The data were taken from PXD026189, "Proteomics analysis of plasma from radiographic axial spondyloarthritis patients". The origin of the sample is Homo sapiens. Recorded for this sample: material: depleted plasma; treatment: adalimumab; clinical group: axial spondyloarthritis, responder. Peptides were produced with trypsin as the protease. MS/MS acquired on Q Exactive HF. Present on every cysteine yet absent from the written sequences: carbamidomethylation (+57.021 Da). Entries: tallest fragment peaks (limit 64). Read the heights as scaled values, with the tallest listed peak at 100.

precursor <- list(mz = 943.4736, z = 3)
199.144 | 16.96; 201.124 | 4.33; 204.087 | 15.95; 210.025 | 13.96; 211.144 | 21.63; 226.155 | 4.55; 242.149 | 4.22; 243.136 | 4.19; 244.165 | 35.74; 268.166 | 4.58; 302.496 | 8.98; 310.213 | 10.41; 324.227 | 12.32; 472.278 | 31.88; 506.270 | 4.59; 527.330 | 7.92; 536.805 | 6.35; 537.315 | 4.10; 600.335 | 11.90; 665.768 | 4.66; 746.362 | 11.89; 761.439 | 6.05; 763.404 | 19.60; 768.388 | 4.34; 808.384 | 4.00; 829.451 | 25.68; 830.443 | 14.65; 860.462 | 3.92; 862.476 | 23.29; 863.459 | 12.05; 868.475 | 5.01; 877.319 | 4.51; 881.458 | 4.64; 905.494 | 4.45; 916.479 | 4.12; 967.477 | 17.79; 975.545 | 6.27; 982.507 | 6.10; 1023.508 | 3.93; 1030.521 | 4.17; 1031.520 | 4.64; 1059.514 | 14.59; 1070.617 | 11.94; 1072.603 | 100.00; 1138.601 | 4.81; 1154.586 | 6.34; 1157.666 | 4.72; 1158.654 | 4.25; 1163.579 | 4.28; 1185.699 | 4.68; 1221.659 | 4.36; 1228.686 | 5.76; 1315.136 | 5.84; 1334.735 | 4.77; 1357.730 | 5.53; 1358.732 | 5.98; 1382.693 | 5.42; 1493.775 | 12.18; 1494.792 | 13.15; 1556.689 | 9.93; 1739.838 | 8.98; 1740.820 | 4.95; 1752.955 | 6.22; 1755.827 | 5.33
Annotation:
y2 +PK 244.165
y5 +IQD 600.335
y6 +Y 763.404
y7 +V 862.476
y8 +L 975.545
y9 +P 1072.603
y9²⁺ 536.805
y10 +I 1185.699
y15 1752.955
y22²⁺ 1315.136
b2 +VV 199.144
b15 1755.827
y2-H2O 226.155
y6-NH3 746.362
y15-NH3²⁺ 868.475
b3-H2O 268.166
internal PLV 310.213
internal LIP 324.227
Suggested sequence: VVSM[Oxidation]DENFHPLN[Deamidated]ELIPLVYIQDPK isolated at M+1 [50%] / VVSM[Oxidation]DEN[Deamidated]FHPLN[Deamidated]ELIPLVYIQDPK [25%] / VVSM[Oxidation]DEN[Deamidated]FHPLNELIPLVYIQDPK isolated at M+1 [10%] / something unlisted [15%]
From protein: Alpha-2-macroglobulin (A2M, P01023)
Position in protein: 148-171
Taxon: Homo sapiens